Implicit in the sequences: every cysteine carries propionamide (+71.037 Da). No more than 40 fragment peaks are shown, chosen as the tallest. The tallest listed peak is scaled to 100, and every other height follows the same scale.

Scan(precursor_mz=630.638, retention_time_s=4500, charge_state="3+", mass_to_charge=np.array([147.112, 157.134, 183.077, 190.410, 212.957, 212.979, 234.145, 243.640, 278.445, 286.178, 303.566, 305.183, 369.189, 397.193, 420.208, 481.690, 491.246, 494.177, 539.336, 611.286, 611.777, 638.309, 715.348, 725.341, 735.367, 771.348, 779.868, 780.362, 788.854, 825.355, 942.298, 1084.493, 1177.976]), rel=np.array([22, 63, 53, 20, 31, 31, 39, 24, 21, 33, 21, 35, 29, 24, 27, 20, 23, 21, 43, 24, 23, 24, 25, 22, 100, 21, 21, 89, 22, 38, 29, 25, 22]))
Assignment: [Acetyl]-SAIQNLHSFDPFADASK
How sure: 99%
Modified residues: acetylation on the N-terminus; Chemical formula: C84H124N22O28; Share of listed intensity explained: 48%; Backbone bonds with an ion: 9 of 16; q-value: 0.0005; Protein's organism: Bos taurus; Order taken from the database: S1-L6, S8-D10
Fragment matches:
  147.112 y1
  183.077 b2-H2O
  234.145 y2
  286.178 a3
  305.183 y3
  420.208 y4
  491.246 y5
  611.286 y11++
  638.309 y6
  735.367 y7
  779.868 y14-H2O++
  780.362 y14-NH3++
  1084.493 y10

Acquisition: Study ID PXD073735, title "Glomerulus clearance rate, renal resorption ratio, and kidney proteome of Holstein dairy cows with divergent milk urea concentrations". The material is from Bos taurus. Conditions of this sample: strain: German Holstein; material: kidney cortex and medulla; medium: total mixed ration, 15% crude protein. Enzyme: trypsin. The instrument used was Q Exactive HF.